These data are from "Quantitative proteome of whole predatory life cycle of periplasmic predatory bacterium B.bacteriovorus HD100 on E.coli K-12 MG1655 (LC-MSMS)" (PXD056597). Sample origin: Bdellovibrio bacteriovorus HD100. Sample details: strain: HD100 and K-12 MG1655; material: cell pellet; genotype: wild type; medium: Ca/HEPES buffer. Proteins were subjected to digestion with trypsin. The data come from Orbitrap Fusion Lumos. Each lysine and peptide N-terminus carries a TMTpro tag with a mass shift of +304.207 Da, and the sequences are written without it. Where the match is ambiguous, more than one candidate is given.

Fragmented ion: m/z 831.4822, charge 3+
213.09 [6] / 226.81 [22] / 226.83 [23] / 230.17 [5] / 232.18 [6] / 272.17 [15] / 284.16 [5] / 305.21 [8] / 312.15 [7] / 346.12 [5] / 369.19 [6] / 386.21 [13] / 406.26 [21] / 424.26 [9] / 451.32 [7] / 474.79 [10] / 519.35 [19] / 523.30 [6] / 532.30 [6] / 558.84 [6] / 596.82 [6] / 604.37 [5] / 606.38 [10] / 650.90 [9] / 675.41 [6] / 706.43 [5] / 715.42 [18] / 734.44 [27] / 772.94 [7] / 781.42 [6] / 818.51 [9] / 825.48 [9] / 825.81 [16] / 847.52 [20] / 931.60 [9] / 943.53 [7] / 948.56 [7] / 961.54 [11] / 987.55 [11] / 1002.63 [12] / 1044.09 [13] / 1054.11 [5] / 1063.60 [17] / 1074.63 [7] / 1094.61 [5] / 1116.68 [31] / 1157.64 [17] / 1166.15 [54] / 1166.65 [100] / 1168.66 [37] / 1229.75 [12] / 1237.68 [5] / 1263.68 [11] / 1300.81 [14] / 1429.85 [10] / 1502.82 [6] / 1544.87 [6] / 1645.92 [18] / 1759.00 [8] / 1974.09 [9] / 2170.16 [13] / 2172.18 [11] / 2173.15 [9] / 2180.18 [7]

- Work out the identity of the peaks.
  272.17: y2
386.21: y3
818.51: y4
931.60: y5
1002.63: y6
1116.68: y7
558.84: y7 2+
1229.75: y8
1300.81: y9
650.90: y9 2+
1429.85: y10
715.42: y10 2+
1544.87: y11
772.94: y11 2+
1645.92: y12
1759.00: y13
1974.09: y15
987.55: y15 2+
1044.09: y16 2+
406.26: b1
519.35: b2
606.38: b3
734.44: b4
847.52: b5
948.56: b6
1063.60: b7
1263.68: b9
1054.11: b14 2+
369.19: y3-NH3
825.48: prec-H2O 3+
825.81: prec-NH3 3+
346.12: TDE internal
305.21: cleaved tag

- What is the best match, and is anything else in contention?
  {"TISQLTDEAINALKNPR": "99%"}

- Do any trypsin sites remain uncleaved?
  1, namely after K14.

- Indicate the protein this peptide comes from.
  Uncharacterized protein (Bd0790, Q6MPQ7), residues 98 to 114.

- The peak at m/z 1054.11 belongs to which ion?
  m/z 1054.11 is due to b14 2+, that is, the first 14 residues (TISQLTDEAINALK), charge 2+.

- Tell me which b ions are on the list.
  b1, b2, b3, b4, b5, b6, b7, b9 and b14.